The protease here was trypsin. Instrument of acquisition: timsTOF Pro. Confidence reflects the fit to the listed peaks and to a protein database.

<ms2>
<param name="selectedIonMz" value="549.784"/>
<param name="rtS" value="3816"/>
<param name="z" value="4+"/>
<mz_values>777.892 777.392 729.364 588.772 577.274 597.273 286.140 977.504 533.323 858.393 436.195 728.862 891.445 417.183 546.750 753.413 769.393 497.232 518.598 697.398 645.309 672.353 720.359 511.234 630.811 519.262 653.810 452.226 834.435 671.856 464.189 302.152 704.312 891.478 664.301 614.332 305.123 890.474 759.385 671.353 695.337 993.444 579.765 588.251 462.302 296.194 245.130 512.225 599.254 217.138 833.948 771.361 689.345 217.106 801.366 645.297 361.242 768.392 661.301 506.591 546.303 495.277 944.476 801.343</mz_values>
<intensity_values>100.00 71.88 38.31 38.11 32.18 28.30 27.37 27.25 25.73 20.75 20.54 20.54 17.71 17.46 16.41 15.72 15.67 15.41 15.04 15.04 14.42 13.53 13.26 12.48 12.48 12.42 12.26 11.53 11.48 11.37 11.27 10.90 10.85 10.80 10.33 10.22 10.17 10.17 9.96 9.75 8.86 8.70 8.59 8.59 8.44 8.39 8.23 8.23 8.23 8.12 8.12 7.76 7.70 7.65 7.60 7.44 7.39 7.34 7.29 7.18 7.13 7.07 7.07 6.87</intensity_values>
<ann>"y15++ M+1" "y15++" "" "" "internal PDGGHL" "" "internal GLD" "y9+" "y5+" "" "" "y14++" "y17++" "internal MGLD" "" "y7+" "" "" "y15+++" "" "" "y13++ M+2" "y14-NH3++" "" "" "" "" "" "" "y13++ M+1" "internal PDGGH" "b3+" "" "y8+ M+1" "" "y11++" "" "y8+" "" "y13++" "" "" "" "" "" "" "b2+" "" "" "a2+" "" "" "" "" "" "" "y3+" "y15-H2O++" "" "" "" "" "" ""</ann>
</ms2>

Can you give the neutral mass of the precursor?
The neutral mass is 2195.107 Da, from (m/z − 1.00728) × 4.

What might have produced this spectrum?
LMGLDLPDGGHLSHGYATLTK [very strong]

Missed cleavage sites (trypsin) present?
None.

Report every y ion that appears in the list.
y3, y5, y7, y8, y9, y11, y13, y14, y15 and y17.

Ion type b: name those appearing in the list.
b2 and b3.

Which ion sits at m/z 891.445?
You are looking at y17++ at m/z 891.445, which corresponds to the last 17 residues (DLPDGGHLSHGYATLTK), charge 2+.